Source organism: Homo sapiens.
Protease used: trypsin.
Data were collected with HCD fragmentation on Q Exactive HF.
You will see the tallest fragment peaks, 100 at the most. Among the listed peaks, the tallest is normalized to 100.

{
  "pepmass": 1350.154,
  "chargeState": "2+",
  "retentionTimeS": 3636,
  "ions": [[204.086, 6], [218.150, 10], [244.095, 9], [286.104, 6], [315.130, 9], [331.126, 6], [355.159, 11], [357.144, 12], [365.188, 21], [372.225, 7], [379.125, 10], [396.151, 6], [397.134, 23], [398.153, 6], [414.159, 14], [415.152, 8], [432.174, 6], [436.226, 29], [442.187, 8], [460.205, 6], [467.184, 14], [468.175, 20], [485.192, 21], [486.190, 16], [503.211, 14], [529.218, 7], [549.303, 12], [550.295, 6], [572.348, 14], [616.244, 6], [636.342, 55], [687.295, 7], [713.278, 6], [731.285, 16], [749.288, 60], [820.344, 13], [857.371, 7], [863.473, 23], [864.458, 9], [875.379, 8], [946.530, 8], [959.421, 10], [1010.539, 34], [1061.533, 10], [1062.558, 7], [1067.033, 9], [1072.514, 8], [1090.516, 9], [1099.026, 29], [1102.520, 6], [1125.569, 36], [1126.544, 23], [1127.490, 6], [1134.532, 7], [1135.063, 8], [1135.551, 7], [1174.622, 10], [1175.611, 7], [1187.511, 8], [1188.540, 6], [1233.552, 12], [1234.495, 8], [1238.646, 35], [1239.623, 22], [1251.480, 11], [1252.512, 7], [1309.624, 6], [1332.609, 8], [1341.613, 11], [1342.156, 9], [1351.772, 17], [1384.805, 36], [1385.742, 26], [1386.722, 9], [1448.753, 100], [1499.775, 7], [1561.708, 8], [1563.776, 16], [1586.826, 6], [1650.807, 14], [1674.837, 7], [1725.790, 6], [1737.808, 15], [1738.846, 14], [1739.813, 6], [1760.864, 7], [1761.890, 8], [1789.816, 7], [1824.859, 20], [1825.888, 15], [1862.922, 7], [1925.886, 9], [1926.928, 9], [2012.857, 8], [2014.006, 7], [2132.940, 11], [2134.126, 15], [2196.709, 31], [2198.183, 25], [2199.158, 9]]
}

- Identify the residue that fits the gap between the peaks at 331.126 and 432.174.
  The two peaks differ by 101.048; this matches threonine (T), residue mass 101.048.

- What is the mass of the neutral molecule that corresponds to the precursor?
  The calculation (m/z − 1.00728) × 2 returns 2698.293 Da.

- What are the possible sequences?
  QDSTAPSSTSSSDPILDFNISLAM[Oxidation]AK (0.99)

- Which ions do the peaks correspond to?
  218.150 is y2+; 365.188 is y3+; 436.226 is y4+; 549.303 is y5+; 636.342 is y6+; 863.473 is y8+; 1010.539 is y9+; 1125.569 is y10+; 1238.646 is y11+; 1099.026 is y21++; 244.095 is b2+; 331.126 is b3+; 432.174 is b4+; 503.211 is b5+; 687.295 is b7+; 875.379 is b9+; 1251.480 is b13+; 372.225 is y4-CH4SO+; 1090.516 is y21-NH3++; 414.159 is b4-H2O+; 415.152 is b4-NH3+; 485.192 is b5-H2O+; 486.190 is b5-NH3+; 857.371 is b9-H2O+; 1234.495 is b13-NH3+; 2132.940 is b21-H2O+; 1341.613 is parent-NH3++; 460.205 is internal-PSSTS

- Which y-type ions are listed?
  y2, y3, y4, y5, y6, y8, y9, y10, y11 and y21.

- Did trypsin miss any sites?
  Missed cleavages: none.